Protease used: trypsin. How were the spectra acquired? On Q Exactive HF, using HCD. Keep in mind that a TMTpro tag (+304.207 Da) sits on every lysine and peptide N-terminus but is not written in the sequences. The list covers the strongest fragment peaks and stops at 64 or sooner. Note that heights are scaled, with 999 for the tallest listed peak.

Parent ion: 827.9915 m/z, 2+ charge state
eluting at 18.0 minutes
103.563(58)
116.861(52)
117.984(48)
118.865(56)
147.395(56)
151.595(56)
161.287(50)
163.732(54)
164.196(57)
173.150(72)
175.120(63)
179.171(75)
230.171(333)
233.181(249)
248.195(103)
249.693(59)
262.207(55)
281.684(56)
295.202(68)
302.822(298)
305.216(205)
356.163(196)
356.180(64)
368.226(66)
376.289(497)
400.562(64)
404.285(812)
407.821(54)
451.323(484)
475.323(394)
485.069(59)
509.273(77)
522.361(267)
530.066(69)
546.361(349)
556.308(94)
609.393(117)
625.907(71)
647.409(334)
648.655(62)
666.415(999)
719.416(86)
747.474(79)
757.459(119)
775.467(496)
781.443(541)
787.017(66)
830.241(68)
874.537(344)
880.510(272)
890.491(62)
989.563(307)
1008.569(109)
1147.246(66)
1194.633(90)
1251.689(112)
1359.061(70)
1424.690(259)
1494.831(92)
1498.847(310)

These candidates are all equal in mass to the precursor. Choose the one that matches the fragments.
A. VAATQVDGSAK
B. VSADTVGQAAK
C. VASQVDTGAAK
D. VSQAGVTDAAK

Pick A, VAATQVDGSAK. Matches among the b and y ions: 15 for A, 4 for B, 5 for C and 4 for D.

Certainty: high
Fragment assignments: 451.323 y1, 522.361 y2, 609.393 y3, 666.415 y4, 781.443 y5, 880.510 y6, 1008.569 y7, 1251.689 y10, 404.285 b1, 475.323 b2, 546.361 b3, 647.409 b4, 775.467 b5, 874.537 b6, 989.563 b7, 757.459 b5-H2O, 376.289 a1, 747.474 a5, 305.216 whole tag